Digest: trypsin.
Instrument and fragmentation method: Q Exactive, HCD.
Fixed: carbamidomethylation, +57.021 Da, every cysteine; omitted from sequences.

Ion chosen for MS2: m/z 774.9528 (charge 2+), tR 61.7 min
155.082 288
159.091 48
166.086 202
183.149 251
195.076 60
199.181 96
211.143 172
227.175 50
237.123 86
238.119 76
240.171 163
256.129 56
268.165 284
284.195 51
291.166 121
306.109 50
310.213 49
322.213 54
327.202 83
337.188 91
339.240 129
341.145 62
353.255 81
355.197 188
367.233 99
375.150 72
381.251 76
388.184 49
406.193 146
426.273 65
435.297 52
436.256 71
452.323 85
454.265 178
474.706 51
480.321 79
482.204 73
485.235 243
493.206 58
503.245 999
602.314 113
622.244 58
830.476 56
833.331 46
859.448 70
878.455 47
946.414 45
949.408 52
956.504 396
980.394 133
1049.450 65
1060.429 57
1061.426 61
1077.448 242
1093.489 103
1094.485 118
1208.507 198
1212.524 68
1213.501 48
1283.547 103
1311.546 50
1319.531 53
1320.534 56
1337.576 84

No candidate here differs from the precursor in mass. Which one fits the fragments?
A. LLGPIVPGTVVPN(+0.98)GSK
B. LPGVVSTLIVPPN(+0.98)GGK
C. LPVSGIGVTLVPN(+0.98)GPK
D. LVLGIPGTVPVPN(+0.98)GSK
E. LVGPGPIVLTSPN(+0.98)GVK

The answer is LLGPIVPGTVVPN(+0.98)GSK, option A. Ion matches (b and y): 9 for A, 3 for B, 3 for C, 5 for D and 2 for E.

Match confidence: near certain
Matched peaks:
y3 +GSK 291.166
y4 +N(+0.98) 406.193
y5 +P 503.245
y6 +V 602.314
y9 +GTV 859.448
y10 +P 956.504
b2 +LL 227.175
b3 +G 284.195
b4 +P 381.251
y4-H2O 388.184
y5-H2O 485.235
a2 199.181
a4 353.255
internal-PGT-H2O 238.119
internal-PGT 256.129
internal-LGP 268.165
internal-PIV 310.213
internal-VPGT 355.197
internal-GPIV 367.233
internal-PGTVV 454.265